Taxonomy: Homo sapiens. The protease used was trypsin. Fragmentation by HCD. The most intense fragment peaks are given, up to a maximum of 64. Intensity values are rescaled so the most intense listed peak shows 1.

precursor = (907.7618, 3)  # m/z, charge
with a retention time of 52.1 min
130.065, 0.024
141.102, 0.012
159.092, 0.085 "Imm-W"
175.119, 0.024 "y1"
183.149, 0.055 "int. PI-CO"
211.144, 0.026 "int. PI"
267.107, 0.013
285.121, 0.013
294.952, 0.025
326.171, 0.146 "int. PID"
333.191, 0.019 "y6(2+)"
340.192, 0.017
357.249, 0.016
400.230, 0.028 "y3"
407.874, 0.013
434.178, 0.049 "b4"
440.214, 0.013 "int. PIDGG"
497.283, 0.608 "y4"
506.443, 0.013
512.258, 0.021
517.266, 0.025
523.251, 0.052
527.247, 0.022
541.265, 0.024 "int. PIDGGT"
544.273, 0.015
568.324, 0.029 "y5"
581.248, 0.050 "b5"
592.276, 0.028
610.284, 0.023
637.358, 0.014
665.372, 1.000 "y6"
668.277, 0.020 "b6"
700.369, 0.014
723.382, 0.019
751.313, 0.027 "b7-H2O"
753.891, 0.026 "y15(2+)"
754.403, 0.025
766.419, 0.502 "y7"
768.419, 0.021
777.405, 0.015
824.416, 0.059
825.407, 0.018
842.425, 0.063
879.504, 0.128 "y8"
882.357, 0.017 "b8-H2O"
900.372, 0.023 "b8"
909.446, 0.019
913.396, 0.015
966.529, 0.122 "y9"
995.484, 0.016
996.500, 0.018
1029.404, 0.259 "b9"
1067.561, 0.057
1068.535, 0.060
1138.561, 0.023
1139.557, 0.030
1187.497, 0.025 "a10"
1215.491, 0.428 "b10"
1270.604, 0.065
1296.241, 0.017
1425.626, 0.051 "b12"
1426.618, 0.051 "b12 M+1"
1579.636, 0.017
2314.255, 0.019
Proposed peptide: [-17.0265]-QNAHFSTMEWPIDGGTSLTPAPPQR (99%)
Modified residues: cyclisation to pyroglutamate on the N-terminus
Chemical formula: C120H177N33O38S
Precursor error: -0.6 ppm
Bonds covered: 15 of 24
From protein: LLGL scribble cell polarity complex component 2 (LLGL2, Q6P1M3)
Protein's organism: Homo sapiens
Measured neutral mass: 2720.264 Da